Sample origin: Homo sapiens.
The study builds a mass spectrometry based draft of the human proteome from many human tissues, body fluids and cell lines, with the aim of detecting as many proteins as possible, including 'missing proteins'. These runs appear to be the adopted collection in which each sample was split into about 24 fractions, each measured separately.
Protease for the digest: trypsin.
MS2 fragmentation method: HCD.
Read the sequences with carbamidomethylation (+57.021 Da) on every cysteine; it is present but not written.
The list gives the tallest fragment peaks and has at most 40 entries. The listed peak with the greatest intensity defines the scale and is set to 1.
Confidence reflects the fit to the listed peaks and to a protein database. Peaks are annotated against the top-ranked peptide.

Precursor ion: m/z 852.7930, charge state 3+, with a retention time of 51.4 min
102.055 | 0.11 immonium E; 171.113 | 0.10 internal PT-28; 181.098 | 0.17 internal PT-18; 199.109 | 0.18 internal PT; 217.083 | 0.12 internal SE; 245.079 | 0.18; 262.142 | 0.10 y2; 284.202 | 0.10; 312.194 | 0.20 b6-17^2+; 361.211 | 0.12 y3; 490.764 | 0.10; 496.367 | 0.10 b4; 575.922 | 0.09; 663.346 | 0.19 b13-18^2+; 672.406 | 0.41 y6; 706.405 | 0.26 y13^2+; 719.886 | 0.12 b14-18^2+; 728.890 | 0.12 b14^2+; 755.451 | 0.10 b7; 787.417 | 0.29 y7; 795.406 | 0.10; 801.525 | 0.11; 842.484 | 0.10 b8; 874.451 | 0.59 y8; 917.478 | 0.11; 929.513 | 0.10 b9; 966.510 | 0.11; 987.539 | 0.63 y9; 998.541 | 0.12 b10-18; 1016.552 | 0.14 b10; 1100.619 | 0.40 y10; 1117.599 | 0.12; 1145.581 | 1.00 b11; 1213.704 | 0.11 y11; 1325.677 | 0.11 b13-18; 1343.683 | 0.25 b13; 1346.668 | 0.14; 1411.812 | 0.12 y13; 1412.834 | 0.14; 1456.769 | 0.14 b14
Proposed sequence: LRLISGDSSSEPTLLLSDPTLVDK
Conf.: firm, 99%
Calculated mass: 2555.3694 Da | Intensity explained: 83% | Cleavages seen: 14 of 23 | From protein: Collagen alpha-1(XXVIII) chain (COL28A1, Q2UY09) | Species: Homo sapiens | Measured neutral mass: 2555.357 Da | Residues whose order the peaks leave open: L1-I4, S5-D7, P12-T13, P19-L21, D23-K24